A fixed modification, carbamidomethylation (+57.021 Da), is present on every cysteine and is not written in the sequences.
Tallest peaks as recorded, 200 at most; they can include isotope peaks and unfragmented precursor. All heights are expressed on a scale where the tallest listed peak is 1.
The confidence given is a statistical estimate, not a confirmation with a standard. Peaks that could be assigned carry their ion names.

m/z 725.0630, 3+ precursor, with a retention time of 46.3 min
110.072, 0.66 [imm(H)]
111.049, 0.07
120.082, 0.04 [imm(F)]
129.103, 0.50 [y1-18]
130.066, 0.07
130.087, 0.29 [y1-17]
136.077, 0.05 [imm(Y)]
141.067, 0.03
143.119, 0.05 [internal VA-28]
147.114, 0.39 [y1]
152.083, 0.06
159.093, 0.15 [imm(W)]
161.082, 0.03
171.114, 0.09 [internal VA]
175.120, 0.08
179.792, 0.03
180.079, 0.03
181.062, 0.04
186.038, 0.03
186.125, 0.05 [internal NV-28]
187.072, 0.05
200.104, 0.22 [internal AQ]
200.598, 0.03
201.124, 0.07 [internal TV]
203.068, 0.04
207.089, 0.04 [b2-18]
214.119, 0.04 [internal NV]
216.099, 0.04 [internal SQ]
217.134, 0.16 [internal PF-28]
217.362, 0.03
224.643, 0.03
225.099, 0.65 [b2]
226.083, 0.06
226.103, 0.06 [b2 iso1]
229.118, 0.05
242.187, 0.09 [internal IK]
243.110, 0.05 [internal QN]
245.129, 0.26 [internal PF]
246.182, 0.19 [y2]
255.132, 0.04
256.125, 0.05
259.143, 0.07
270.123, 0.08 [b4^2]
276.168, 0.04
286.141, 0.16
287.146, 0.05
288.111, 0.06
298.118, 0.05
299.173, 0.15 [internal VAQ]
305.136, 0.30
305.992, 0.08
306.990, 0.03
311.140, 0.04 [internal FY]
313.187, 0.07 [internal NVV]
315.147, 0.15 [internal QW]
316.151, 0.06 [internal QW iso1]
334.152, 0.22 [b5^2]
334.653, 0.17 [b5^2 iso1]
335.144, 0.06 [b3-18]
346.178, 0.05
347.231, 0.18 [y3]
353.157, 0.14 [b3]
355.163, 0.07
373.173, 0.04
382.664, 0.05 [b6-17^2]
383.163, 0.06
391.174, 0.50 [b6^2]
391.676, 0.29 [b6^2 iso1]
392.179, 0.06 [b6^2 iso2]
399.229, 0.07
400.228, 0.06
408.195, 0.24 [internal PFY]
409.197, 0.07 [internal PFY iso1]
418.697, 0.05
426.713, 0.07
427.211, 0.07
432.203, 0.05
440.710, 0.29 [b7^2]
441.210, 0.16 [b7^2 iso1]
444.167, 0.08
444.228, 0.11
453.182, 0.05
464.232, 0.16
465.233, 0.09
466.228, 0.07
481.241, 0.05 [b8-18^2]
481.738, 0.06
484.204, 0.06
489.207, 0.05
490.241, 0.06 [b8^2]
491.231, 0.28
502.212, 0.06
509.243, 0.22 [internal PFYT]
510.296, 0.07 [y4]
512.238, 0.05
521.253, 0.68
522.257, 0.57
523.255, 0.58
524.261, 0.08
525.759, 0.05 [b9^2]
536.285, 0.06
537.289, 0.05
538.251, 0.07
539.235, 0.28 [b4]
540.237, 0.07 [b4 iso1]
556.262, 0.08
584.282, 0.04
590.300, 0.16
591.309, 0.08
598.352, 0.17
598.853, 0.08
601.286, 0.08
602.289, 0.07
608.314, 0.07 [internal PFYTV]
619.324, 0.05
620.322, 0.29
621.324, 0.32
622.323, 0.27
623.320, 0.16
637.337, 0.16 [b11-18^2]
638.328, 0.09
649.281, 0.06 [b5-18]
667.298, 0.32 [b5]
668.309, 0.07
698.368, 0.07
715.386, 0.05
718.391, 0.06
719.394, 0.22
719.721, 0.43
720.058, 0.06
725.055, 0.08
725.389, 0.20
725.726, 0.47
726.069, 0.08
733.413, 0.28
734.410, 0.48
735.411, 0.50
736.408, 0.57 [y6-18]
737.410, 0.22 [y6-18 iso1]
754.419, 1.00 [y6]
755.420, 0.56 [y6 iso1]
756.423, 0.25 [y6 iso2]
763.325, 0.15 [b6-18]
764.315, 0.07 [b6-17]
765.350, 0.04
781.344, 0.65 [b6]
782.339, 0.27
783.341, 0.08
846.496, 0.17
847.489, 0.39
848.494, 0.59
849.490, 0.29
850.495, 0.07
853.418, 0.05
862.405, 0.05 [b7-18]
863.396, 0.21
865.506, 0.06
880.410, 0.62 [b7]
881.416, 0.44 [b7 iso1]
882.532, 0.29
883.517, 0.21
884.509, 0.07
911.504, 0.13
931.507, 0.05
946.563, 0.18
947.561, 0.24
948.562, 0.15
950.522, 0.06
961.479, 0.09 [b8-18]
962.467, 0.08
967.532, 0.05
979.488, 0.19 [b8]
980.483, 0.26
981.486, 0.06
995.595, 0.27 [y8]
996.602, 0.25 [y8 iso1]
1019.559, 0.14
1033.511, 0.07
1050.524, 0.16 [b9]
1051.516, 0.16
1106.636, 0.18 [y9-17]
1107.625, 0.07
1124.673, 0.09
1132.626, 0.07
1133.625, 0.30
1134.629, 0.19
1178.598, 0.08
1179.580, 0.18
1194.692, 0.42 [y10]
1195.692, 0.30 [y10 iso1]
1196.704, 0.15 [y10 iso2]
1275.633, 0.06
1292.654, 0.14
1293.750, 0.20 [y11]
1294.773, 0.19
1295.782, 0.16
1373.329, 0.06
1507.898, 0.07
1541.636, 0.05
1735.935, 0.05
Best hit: HSQWQNVVAQIKPFYTVK
Reliability: highly likely, 90%
Calculated mass: 2172.1480 Da
Neutral mass: 2172.167 Da

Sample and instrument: The sample was prepared from Homo sapiens. Digest: trypsin. Precursor fragmentation: HCD.